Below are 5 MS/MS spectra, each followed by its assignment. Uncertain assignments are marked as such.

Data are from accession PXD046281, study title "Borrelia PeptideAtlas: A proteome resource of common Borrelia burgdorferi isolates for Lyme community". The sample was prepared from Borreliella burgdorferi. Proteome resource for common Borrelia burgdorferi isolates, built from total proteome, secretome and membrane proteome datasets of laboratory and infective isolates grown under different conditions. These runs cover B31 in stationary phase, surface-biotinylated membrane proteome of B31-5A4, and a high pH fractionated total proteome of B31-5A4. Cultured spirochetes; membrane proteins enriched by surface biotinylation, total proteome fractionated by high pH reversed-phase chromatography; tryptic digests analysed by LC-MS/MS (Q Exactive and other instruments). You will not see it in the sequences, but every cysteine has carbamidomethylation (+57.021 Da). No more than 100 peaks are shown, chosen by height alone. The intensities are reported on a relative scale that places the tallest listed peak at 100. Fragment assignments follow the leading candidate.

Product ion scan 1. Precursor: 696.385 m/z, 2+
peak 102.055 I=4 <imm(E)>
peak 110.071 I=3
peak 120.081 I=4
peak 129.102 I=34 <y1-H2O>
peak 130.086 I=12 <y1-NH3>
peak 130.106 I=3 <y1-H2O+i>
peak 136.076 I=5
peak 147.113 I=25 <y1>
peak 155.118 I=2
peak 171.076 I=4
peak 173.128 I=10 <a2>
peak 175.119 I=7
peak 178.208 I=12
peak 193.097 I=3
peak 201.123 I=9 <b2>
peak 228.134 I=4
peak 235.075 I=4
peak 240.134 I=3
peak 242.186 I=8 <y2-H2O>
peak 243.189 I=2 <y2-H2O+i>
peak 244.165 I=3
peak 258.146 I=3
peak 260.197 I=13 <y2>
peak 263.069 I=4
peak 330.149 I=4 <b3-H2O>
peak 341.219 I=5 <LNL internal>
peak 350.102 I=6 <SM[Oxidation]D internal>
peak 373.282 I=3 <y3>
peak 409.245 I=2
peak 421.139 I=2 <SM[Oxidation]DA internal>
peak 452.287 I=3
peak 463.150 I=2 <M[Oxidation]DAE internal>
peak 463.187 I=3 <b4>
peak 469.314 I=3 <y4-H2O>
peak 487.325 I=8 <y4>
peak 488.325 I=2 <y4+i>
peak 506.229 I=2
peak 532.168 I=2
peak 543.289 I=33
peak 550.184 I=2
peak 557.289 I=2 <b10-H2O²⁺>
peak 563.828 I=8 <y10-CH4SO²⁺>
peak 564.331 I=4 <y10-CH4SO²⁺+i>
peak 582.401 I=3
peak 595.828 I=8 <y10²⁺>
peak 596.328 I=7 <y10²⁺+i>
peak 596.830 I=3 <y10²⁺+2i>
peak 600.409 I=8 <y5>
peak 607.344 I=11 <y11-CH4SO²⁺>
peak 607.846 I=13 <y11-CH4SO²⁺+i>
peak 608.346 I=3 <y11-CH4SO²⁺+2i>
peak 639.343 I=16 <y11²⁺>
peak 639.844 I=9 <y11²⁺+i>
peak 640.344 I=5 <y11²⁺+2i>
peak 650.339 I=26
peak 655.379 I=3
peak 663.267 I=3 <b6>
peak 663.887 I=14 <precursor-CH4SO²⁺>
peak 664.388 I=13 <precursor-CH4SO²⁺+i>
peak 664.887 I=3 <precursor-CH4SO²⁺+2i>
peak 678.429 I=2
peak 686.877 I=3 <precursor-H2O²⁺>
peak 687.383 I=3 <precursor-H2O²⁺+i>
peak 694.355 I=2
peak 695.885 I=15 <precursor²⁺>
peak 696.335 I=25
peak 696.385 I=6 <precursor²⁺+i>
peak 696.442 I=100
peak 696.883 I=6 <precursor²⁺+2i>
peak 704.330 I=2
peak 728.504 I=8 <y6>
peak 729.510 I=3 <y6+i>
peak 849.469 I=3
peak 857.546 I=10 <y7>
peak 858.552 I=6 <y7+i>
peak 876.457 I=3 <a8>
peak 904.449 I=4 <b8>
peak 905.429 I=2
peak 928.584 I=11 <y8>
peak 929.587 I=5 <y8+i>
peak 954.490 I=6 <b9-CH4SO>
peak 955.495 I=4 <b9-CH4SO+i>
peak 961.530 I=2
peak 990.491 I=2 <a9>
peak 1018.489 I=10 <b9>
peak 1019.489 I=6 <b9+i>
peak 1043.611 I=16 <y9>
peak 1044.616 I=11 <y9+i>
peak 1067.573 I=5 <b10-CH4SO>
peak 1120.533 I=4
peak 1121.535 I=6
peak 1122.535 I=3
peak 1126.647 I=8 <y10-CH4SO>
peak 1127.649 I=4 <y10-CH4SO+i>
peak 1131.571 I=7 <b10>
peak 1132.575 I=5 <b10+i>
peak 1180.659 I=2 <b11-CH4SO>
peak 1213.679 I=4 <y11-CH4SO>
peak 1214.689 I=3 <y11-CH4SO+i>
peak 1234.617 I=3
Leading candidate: LSM[Oxidation]DAEKLNLLK picked at isotope +1 (confidence 99%)
Mods: oxidation on M3
Molecular formula: C60H107N15O20S
Matched intensity: 61%
Cleavages seen: 11 of 11
Precursor neutral mass: 1390.755 Da (M+1 peak)

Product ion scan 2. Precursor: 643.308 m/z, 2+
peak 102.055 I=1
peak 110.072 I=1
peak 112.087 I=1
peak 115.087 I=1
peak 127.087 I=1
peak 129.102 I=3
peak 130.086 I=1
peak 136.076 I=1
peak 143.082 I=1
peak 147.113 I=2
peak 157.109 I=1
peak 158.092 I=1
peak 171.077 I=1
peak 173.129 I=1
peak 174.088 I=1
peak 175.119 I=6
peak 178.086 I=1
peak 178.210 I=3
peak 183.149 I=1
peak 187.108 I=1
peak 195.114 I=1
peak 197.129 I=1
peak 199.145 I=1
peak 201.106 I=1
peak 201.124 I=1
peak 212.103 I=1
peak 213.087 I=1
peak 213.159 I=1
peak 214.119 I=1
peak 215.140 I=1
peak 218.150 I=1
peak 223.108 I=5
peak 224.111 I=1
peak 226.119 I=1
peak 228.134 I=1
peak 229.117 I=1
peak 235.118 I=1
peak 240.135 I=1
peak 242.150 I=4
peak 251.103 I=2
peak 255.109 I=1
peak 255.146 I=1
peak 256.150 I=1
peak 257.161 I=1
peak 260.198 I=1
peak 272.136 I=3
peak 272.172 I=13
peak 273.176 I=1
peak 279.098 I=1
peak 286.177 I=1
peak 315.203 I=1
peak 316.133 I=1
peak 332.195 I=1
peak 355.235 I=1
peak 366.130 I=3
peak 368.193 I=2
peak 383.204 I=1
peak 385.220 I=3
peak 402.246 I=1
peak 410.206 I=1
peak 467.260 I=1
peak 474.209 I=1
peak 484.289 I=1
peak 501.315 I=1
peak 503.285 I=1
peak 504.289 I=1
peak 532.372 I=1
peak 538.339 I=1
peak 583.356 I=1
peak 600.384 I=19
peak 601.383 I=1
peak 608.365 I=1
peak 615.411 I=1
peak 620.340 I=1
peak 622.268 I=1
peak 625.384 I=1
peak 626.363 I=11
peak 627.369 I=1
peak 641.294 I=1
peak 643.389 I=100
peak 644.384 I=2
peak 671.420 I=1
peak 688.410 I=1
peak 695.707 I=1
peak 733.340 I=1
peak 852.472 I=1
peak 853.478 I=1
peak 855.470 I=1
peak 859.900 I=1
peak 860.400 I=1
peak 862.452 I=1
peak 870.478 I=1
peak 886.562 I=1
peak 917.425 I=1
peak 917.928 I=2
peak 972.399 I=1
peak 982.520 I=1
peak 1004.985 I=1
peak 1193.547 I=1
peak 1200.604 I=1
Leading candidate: not identified
Precursor neutral mass: 1284.601 Da

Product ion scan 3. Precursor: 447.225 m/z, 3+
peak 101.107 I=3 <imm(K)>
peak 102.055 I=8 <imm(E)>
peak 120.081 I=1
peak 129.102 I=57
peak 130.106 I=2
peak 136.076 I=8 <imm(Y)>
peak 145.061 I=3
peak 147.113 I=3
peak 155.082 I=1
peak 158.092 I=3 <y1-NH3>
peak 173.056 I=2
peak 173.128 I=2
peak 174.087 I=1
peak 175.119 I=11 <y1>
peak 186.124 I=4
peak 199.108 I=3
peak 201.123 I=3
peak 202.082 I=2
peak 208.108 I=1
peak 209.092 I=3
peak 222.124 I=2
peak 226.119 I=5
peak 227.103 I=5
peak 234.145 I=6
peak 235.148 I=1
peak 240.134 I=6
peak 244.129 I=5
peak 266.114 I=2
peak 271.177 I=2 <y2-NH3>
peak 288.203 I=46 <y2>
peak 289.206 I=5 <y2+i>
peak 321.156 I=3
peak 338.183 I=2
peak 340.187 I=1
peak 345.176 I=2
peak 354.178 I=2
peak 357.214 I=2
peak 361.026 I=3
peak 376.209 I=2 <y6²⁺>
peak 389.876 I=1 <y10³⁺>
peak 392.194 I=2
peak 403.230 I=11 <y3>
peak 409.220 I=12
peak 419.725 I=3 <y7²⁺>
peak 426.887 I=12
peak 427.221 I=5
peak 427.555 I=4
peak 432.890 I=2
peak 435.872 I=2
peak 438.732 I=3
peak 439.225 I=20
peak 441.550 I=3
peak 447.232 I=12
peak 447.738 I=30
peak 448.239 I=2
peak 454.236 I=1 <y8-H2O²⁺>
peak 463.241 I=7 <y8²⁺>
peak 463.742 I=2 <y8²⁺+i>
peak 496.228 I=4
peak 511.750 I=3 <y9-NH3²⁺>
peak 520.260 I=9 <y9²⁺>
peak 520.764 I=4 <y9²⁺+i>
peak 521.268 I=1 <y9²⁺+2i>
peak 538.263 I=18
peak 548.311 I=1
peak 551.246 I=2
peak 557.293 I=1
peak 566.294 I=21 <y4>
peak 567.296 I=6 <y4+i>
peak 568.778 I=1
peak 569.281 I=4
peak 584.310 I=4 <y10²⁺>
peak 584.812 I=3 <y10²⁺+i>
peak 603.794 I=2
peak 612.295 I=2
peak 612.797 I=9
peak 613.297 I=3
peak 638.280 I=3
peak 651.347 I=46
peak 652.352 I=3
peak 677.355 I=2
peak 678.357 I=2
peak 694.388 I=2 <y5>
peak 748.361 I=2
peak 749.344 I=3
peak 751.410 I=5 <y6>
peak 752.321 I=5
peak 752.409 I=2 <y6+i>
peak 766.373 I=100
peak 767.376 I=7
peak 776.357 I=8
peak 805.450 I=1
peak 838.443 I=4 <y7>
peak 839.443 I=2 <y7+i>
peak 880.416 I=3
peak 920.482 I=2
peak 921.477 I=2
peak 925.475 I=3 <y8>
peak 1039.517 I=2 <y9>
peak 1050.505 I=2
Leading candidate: [Acetyl]-EKNSSGKYDLR picked at isotope +1 (confidence 90%)
Mods: acetylation on the N-terminus
Molecular formula: C56H91N17O21
Matched intensity: 28%
Cleavages seen: 10 of 10
Precursor neutral mass: 1338.653 Da (M+1 peak)

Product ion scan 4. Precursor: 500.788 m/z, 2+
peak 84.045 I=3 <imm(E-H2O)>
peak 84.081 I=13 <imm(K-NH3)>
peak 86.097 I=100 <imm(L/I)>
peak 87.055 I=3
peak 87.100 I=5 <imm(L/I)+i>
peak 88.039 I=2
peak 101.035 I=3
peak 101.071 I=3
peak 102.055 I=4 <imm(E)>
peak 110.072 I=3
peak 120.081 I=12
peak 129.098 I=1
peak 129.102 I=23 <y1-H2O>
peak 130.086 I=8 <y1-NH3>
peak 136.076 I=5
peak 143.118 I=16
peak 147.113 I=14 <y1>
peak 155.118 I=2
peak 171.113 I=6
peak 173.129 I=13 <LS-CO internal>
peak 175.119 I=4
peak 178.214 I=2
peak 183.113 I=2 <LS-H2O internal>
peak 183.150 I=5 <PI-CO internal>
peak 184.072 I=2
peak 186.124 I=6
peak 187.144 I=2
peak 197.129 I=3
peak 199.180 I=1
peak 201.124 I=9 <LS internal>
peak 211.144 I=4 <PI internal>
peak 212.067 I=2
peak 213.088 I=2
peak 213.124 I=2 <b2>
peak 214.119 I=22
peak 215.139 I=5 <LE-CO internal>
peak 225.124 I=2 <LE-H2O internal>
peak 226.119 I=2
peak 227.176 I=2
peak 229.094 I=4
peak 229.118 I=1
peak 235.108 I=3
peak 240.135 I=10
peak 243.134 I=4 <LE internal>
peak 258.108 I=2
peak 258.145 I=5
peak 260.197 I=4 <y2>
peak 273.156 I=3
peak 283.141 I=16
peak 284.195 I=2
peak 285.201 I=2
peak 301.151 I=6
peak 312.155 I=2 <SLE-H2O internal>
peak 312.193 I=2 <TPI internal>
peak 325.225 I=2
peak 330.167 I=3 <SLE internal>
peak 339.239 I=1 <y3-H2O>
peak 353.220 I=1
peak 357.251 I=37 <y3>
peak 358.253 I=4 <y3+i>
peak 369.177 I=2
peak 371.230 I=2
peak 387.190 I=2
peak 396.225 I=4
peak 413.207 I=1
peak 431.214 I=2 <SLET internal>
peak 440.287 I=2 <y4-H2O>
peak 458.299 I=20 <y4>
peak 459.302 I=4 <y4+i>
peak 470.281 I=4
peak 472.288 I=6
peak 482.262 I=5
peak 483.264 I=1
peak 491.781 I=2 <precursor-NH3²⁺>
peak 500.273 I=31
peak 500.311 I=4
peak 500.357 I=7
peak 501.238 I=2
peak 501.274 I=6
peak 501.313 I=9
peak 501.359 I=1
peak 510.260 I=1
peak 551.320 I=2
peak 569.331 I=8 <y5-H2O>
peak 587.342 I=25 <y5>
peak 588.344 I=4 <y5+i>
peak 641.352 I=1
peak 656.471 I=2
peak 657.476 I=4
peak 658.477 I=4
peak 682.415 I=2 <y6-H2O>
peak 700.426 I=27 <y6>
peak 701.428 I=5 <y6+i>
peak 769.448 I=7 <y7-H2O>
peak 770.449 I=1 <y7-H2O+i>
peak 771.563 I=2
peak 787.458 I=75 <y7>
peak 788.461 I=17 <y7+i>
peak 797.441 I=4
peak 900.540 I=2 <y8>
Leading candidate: [Acetyl]-GLSLETPIK picked at isotope +1 (confidence 90%)
Mods: acetylation on the N-terminus
Molecular formula: C45H78N10O15
Matched intensity: 64%
Cleavages seen: 8 of 8
Precursor neutral mass: 999.561 Da (M+1 peak)

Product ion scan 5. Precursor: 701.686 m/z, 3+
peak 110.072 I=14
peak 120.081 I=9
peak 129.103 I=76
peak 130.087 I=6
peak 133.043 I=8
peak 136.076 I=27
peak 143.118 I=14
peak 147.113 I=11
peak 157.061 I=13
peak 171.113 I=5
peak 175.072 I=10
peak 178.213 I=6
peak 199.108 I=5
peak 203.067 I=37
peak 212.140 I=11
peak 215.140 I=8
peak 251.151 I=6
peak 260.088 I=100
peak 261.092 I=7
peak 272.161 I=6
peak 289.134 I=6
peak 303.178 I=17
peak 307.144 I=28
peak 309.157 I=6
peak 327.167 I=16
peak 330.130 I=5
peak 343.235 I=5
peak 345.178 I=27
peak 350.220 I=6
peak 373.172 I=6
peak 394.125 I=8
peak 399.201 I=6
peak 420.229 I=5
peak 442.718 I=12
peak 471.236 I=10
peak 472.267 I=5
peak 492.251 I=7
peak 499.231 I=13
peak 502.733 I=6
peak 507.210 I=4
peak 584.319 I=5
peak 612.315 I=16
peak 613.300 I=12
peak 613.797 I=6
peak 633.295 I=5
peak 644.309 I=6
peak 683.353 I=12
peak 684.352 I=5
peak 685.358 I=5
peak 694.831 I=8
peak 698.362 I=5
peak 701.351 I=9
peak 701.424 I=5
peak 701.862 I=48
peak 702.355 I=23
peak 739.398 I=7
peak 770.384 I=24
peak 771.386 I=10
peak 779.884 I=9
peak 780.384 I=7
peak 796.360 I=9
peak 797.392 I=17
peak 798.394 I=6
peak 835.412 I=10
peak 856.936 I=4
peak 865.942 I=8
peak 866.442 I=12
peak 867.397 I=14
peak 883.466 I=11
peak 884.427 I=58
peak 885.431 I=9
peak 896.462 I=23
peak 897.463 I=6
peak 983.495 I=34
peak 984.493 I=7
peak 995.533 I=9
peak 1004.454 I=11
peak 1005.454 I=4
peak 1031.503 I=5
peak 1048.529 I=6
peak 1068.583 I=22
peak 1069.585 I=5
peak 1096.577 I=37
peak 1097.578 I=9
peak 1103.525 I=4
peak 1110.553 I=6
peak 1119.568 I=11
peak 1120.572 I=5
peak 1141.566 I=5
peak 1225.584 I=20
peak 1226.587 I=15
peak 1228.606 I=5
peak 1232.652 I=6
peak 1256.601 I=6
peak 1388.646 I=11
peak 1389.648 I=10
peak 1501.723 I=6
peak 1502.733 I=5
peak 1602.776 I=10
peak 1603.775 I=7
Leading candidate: no reliable match
Precursor neutral mass: 2102.036 Da